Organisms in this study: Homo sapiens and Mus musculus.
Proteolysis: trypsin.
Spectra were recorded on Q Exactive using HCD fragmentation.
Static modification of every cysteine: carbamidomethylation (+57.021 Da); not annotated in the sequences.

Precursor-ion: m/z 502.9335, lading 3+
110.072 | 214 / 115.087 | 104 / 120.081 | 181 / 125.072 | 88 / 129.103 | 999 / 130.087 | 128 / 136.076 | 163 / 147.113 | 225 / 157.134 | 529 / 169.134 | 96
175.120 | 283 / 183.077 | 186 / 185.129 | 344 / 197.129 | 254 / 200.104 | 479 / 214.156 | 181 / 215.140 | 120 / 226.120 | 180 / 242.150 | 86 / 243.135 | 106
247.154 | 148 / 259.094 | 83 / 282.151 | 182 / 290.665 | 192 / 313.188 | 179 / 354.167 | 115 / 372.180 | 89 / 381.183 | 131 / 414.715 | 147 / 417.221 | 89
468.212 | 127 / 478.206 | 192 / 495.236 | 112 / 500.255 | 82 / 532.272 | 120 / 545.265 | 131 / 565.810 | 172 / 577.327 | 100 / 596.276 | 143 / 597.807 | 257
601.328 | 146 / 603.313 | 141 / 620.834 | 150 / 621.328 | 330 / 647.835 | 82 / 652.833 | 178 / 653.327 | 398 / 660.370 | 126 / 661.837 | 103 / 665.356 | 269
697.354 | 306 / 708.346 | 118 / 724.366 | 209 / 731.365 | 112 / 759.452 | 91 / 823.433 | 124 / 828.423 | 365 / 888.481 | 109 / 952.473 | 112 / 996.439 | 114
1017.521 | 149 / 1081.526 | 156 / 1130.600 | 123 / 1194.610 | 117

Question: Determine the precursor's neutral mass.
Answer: Using (m/z − 1.00728) × 3, the mass is 1505.779 Da.

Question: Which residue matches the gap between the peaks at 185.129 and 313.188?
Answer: Observed 128.059, residue mass 128.059, matched to glutamine (Q).

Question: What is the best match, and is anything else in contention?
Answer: IAQLEEVKQSSM(+15.99)K
ID confidence: 99%

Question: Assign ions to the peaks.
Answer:
ion	m/z
y1-H2O	129.10
a2	157.13
y11-NH3++	653.33
b2	185.13
y12++	697.35
y12-CH4SO++	665.36
y10++	597.81
y1	147.11
y6	724.37
b3	313.19
y11-H2O++	652.83
y10-CH4SO++	565.81
y9	1081.53
y9-CH4SO	1017.52
y5	596.28
y3	381.18
y1-NH3	130.09
y4	468.21
y6-CH4SO	660.37
y7	823.43
y5-CH4SO	532.27
y10	1194.61
int LEE-H2O	354.17
y8	952.47
y8-CH4SO	888.48
y11++	661.84
int LEE	372.18

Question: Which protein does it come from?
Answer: ATP synthase peripheral stalk subunit b, mitochondrial (Atp5pb, Q9CQQ7, Mus musculus), residues 132 to 144.

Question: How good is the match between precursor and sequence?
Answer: Theoretical m/z 502.9326; mass error +1.8 ppm.

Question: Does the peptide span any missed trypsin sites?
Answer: 1 skipped, after K8.

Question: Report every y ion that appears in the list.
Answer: y1, y3, y4, y5, y6, y7, y8, y9, y10, y11 and y12.